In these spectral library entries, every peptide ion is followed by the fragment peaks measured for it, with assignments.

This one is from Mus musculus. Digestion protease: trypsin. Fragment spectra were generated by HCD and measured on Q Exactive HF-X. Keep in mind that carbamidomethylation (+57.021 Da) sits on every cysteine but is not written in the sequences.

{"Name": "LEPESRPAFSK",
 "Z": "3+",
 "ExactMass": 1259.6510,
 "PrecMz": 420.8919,
 "masses": [102.056, 104.053, 110.072, 120.081, 129.103, 130.087, 136.076, 147.113, 157.134, 159.092, 169.098, 173.092, 175.120, 183.150, 185.129, 187.108, 199.108, 215.104, 215.139, 215.987, 231.098, 234.145, 243.134, 303.922, 340.182, 396.723, 409.220, 459.739, 486.250, 495.257, 496.253, 509.770, 565.284, 575.295, 582.310, 627.292, 688.380, 742.319, 785.398, 792.438],
 "heights": [258, 174, 297, 444, 772, 266, 283, 364, 412, 174, 196, 166, 348, 154, 242, 185, 177, 184, 838, 353, 198, 228, 365, 194, 255, 177, 174, 490, 206, 299, 317, 999, 201, 195, 172, 527, 294, 516, 161, 164],
 "ann": ["imm E", "", "", "imm F", "y1-H2O", "y1-NH3", "", "y1", "", "", "", "", "", "", "", "", "", "", "a2", "", "", "y2", "b2", "", "y9^3", "y7^2", "", "", "", "", "", "y9^2", "y10-H2O^2", "", "", "", "y6-NH3", "", "", "y7"]}
Confidence in the match: 0.99

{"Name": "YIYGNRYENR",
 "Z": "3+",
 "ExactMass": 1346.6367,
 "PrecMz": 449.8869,
 "masses": [104.053, 110.072, 119.049, 120.081, 129.103, 136.076, 147.113, 173.129, 175.119, 223.108, 240.134, 245.125, 249.160, 277.155, 289.163, 303.938, 368.667, 395.701, 415.176, 432.200, 433.183, 454.720, 479.203, 527.739, 536.253, 548.301, 563.261, 581.271, 592.795, 624.311, 636.348, 639.268, 649.307, 661.386, 697.317, 709.343, 736.331, 783.348, 801.365, 891.408],
 "heights": [74, 50, 28, 42, 120, 754, 44, 59, 119, 71, 31, 58, 428, 50, 110, 70, 123, 29, 30, 40, 54, 125, 29, 101, 999, 29, 39, 27, 192, 29, 46, 48, 74, 32, 32, 34, 45, 43, 30, 27],
 "ann": ["", "", "", "", "", "imm Y", "", "", "y1", "", "", "", "a2", "b2", "y2", "", "", "", "", "", "", "y7^2", "", "y8-NH3^2", "y8^2", "", "y4-H2O", "y4", "y9^2", "", "", "", "", "", "", "", "", "", "", "y7-NH3"]}
Confidence in the match: 0.99

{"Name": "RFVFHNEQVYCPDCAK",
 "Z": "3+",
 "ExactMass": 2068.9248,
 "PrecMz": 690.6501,
 "masses": [110.072, 129.103, 136.076, 147.113, 175.120, 262.151, 303.935, 344.193, 378.183, 401.212, 444.225, 446.273, 465.734, 515.768, 521.250, 529.763, 550.315, 579.299, 590.260, 672.329, 673.341, 678.309, 681.301, 682.318, 684.977, 685.305, 685.650, 687.377, 749.340, 750.293, 809.381, 831.412, 832.416, 856.907, 863.390, 889.439, 900.416, 913.352, 1012.422, 1021.456],
 "heights": [356, 486, 237, 255, 278, 235, 243, 234, 222, 403, 155, 617, 543, 210, 151, 999, 250, 457, 535, 288, 183, 318, 273, 144, 267, 398, 160, 264, 152, 313, 369, 159, 282, 162, 262, 332, 158, 621, 219, 220],
 "ann": ["imm H", "y1-H2O", "imm Y", "y1", "", "", "", "b5^2", "y3", "b6^2", "", "", "b7^2", "", "b8-NH3^2", "b8^2", "b4", "b9^2", "y5", "", "", "", "", "", "p-NH3^3", "p-NH3^3+i", "", "b5", "", "y6", "", "", "", "", "", "", "", "y7", "y8", ""]}
Confidence in the match: 0.99